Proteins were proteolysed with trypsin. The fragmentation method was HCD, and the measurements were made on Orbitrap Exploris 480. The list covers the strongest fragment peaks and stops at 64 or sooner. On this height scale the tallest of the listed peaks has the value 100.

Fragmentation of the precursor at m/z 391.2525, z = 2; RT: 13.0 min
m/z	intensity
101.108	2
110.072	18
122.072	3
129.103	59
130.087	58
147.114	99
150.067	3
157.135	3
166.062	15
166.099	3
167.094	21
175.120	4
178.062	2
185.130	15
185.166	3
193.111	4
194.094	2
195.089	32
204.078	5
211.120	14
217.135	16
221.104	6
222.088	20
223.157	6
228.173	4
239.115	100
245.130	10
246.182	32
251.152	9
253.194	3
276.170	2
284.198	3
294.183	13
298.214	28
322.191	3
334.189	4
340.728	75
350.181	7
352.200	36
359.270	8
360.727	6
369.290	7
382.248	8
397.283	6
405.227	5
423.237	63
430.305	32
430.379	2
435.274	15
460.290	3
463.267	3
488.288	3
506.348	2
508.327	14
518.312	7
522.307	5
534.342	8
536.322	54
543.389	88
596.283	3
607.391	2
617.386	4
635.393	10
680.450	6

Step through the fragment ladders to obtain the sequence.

The precursor has m/z 391.2525 and charge 2+, which gives a neutral mass of 780.490 Da.

From a start of water plus a proton (19.018), the y ions read from the C-terminal end:
y1 147.114: +128.096 = K
y2 246.182: +99.068 = V
y3 359.270: +113.088 = L/I
y4 430.305: +71.035 = A
y5 543.389: +113.084 = L/I
y6 680.450: +137.061 = H
Subtract the last y ion from the whole peptide (MH+): 101.05 = T

b ions in order from the N-terminus, measured from a proton (1.007):
b2 239.115: +238.108 = a gap that could be H + T
b3 352.200: +113.085 = L/I
b4 423.237: +71.037 = A
b5 536.322: +113.085 = L/I
b6 635.393: +99.071 = V
MH+ - H2O - last b ion: 128.09 = K

The peptide THIALVK is the match, with a theoretical mass of 780.486 Da. These steps cannot tell L from I.

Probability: 0.99
What each peak is:
147.114: y1
246.182: y2
359.270: y3
430.305: y4
543.389: y5
680.450: y6
340.728: y6^2+
239.115: b2
352.200: b3
423.237: b4
536.322: b5
635.393: b6
129.103: y1-H2O
130.087: y1-NH3
228.173: y2-H2O
221.104: b2-H2O
334.189: b3-H2O
405.227: b4-H2O
518.312: b5-H2O
617.386: b6-H2O
211.120: a2
508.327: a5
382.248: prec-H2O^2+
157.135: int IA-CO
185.130: int IA
223.157: int HI-CO
251.152: int HI
284.198: int ALV
298.214: int IAL
322.191: int HIA
397.283: int IALV
435.274: int HIAL
101.108: imm. K
110.072: imm. H